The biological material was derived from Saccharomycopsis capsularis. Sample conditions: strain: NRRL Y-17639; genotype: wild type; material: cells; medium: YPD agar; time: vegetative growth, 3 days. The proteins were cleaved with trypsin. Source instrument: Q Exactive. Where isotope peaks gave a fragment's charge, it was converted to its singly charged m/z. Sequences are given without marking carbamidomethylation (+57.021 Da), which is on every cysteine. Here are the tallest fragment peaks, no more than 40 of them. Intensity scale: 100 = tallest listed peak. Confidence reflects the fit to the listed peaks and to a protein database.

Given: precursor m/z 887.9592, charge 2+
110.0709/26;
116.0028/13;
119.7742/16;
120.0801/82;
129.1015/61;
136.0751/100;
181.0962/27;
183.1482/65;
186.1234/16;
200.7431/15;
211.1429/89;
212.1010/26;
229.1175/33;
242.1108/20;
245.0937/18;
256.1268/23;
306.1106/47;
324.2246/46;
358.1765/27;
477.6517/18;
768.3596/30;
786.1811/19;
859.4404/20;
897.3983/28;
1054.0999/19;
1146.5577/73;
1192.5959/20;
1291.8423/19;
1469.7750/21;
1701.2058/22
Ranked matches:
- SAM(+15.99)PLIWTYLYTTAK (tentative, 60%)
Neutral mass: 1773.904 Da
Peak assignments:
136.0751 → imm. Y
129.1015 → y1-H2O
306.1106 → b3
1469.7750 → y12
859.4404 → y7
1192.5959 → b10